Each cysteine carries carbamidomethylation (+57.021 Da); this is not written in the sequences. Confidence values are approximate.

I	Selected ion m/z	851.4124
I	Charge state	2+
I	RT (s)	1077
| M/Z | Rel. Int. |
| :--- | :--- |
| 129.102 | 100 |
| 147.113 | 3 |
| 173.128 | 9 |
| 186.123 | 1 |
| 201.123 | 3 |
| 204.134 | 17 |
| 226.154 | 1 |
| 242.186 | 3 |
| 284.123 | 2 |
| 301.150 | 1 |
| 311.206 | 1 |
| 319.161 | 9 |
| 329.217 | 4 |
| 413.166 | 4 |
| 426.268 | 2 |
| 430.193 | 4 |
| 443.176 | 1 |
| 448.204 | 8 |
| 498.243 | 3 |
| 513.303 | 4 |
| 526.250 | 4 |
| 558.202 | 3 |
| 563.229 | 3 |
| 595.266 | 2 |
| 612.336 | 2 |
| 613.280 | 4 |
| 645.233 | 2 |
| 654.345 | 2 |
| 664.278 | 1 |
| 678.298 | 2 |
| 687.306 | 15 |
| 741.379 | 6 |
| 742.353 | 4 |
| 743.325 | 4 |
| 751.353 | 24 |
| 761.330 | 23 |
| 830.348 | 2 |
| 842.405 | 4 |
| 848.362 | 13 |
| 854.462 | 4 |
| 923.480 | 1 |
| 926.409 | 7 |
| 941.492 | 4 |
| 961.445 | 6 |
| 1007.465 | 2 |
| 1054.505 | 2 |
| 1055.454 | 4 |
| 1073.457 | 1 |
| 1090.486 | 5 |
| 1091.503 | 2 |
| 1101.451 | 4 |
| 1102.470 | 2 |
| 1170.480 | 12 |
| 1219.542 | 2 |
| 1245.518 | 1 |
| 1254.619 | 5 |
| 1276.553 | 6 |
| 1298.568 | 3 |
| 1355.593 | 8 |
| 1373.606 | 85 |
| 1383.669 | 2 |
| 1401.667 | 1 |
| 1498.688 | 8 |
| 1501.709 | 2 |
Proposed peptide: SLKPGEELSPTDEN(deam)GK, almost certain, 99%
PTMs: deamidation on N14
Source protein: Aldo-keto reductase family 1 member C3 (AKR1C3, P42330)
Precursor neutral mass: 1700.810 Da
Ions assigned: 129.102 [y1-H2O] | 147.113 [y1] | 173.128 [a2] | 186.123 [y2-H2O] | 201.123 [b2] | 204.134 [y2] | 226.154 [int KP] | 242.186 [int LK] | 284.123 [int PGE] | 301.150 [y3-H2O] | 311.206 [b3-H2O] | 319.161 [y3] | 329.217 [b3] | 413.166 [int PGEE] | 426.268 [b4] | 430.193 [y4-H2O] | 443.176 [int PTDE] | 448.204 [y4] | 526.250 [int PGEEL] | 558.202 [int PTDEN(deam)] | 563.229 [y5] | 612.336 [b6] | 613.280 [int PGEELS] | 664.278 [y6] | 678.298 [y13-H2O++] | 687.306 [y13++] | 741.379 [b7] | 742.353 [y14-H2O++] | 743.325 [y7-H2O] | 751.353 [y14++] | 761.330 [y7] | 830.348 [y8-H2O] | 842.405 [precursor-H2O++] | 848.362 [y8] | 854.462 [b8] | 923.480 [b9-H2O] | 941.492 [b9] | 961.445 [y9] | 1073.457 [y10-NH3] | 1090.486 [y10] | 1219.542 [y11] | 1254.619 [b12] | 1276.553 [y12] | 1355.593 [y13-H2O] | 1373.606 [y13] | 1383.669 [b13] | 1498.688 [b14] | 1501.709 [y14]

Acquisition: Source species: Homo sapiens. Conditions of this sample: run type: fraction series; strain: MHCC97H; material: cells; health: hepatocellular carcinoma; method: Q Exactive, data-dependent LC-MS/MS; fraction: fraction 15. Precursors were fragmented using HCD.